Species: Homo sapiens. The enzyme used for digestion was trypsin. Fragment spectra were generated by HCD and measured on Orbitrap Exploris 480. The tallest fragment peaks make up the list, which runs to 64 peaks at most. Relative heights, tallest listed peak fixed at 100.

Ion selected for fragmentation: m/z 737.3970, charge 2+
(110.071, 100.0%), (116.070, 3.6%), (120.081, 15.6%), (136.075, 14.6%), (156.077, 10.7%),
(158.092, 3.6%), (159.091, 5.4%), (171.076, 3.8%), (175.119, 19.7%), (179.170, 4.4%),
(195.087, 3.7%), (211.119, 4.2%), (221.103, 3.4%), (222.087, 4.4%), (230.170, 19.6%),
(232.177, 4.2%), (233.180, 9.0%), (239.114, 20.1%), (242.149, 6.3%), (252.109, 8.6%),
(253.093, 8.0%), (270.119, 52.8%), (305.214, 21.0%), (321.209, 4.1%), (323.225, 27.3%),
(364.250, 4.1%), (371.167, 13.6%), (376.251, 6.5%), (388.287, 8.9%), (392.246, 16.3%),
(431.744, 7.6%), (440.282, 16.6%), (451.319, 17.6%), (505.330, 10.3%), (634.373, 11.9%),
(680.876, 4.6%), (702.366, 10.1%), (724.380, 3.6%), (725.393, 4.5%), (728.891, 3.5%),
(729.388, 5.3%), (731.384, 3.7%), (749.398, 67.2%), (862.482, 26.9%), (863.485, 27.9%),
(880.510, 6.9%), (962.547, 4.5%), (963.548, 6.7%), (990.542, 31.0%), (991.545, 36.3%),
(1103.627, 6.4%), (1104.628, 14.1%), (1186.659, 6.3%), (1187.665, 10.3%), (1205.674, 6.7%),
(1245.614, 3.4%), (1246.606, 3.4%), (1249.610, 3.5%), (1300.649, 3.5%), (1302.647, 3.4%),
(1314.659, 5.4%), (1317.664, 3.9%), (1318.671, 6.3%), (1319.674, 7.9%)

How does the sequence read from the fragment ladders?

Taking the precursor at m/z 737.3970 with its charge of 2+, we get a neutral mass of 1472.779 Da.

In the y series, reading runs from the C-terminus and begins at water plus a proton (19.018):
y2 270.119: +251.101 = a gap that could be H + N
y3 371.167: +101.048 = T
y? 725.393: +354.226 = an unassigned stretch
What is left from the last y ion to MH+: 748.39 = an unassigned stretch

b series, N-terminal residue first, counted from a proton (1.007):
b1 392.246: +391.239 = S with the terminal +304.21
b2 505.330: +113.084 = L/I
b3 634.373: +129.043 = E
b4 749.398: +115.025 = D
b5 862.482: +113.084 = L/I
b6 990.542: +128.060 = Q
b7 1103.627: +113.085 = L/I
MH+ less water exceeds the last b ion by 352.15, corresponding to an unassigned stretch

Combined: [TMTpro]-SLEDLQLT{251.101}. These steps give only the mass of each gap. L is written for L/I.

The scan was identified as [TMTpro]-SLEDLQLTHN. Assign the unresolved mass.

HN accounts for the 251.101 gap (calc. 251.102).
Peptide mass: 1472.780 Da (calculated).

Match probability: 99%
Peak assignments: 110.071 [imm(H)], 749.398 [b4], 270.119 [y2], 991.545 [b6 isotope], 990.542 [b6], 863.485 [b5 isotope], 862.482 [b5], 305.214 [tag ion], 239.114 [int. TH], 392.246 [b1], 371.167 [y3], 634.373 [b3], 505.330 [b2], 252.109 [y2-H2O], 253.093 [y2-NH3], 1103.627 [b7], 242.149 [int. LQ], 1186.659 [b8-H2O], 962.547 [a6], 725.393 [y6], 211.119 [int. TH-CO], 364.250 [a1], 731.384 [b4-H2O], 221.103 [int. TH-H2O]